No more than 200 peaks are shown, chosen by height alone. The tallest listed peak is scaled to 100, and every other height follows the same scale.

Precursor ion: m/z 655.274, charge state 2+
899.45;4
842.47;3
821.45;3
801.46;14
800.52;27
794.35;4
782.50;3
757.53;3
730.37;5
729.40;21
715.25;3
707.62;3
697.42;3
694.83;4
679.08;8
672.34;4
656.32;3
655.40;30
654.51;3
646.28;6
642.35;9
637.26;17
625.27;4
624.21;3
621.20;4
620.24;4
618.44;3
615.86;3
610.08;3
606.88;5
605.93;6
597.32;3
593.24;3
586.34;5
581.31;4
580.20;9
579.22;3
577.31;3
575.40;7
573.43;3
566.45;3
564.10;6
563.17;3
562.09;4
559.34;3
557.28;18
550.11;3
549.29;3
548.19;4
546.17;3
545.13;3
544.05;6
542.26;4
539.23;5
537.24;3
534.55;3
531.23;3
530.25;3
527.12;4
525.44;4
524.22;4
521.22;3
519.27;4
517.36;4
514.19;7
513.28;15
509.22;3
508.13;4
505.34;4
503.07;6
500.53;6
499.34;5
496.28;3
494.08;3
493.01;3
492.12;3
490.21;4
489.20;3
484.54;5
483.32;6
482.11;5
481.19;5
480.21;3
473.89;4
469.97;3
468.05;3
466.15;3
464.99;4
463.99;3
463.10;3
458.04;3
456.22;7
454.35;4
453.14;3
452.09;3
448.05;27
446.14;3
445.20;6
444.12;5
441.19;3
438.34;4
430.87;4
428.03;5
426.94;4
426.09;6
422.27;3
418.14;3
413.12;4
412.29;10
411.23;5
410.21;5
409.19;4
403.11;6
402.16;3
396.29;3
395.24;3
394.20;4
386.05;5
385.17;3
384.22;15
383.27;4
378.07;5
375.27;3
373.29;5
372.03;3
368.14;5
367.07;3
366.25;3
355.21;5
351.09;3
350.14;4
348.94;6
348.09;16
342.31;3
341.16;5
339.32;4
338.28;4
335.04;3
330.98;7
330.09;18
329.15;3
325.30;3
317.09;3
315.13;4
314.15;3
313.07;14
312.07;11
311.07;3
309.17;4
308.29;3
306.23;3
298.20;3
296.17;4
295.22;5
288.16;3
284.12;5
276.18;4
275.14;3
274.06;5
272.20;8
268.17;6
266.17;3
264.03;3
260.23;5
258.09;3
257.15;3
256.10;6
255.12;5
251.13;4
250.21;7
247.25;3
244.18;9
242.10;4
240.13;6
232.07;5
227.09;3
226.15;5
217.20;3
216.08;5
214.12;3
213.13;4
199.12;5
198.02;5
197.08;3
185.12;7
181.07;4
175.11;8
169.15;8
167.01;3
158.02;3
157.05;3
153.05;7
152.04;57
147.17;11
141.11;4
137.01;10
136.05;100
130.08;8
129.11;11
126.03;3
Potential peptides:
1) AGS[Phospho]DVASEGPSPR - 0.99
Modifications: phosphorylation on S3
Molecular formula: C49H81N16O24P
From protein: Transmembrane protein 229A (Tmem229a, B9EJI9)
Protein positions: 2-14
Organism: Mus musculus
Observed mass: 1308.533 Da
Peak assignments: b2 at 129.11; y1 at 175.11; y2 at 272.20; b4-H3PO4 at 313.07; b5-H3PO4 at 412.29; b6-H3PO4 at 483.32; y5 at 513.28; y6 at 642.35; y7 at 729.40; y7 isotope at 730.37; y8 at 800.52; y8 isotope at 801.46; y9 at 899.45

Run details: Species sampled: Mus musculus. Data acquired on Orbitrap Fusion Lumos. Fragment masses are of low resolution, good to about 0.5 m/z.